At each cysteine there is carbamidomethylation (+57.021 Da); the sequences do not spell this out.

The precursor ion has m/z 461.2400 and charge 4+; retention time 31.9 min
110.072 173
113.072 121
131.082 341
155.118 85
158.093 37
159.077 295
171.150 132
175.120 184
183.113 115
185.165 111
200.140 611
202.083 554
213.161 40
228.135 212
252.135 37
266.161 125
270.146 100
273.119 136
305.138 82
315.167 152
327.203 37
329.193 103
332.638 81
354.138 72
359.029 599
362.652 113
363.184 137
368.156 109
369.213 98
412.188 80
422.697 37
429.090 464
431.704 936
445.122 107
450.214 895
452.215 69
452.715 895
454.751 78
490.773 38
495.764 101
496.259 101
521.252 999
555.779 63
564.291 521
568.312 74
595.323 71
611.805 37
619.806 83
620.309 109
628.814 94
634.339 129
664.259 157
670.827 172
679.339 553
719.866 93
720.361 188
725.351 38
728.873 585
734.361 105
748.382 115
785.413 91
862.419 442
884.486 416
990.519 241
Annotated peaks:
y1	175.120
y3	363.184
y4	450.214
y5	521.252
y6	634.339
y7	748.382
y8	862.419
y9	990.519
y9^2	495.764
y10^2	564.291
y11^2	628.814
y12^2	679.339
y13^2	728.873
y14^2	785.413
b2	159.077
b3	273.119
y1-NH3	158.093
y10-NH3^2	555.779
y11-H2O^2	619.806
y12-NH3^2	670.827
y13-H2O^2	719.866
y13-NH3^2	720.361
b6-H2O	568.312
a2	131.082
int IV-CO	185.165
int NI-CO	200.140
int SN	202.083
int IV	213.161
int NI	228.135
int HK	266.161
int SNI	315.167
int NIV	327.203
int TEH	368.156
imm. H	110.072
y11-H2O^2 iso1	620.309
Suggested sequence: ASNIVTEHKNNLASGMR
Conf.: 0.99
Alternative assignments: none
Modifications: none
Precursor error: +5.2 ppm
Intensity explained: 62%
Taxon: Homo sapiens
Order not fixed by the main ion series: A1-S2, G15-M16

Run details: This sample is of Homo sapiens origin. Fragmentation by HCD.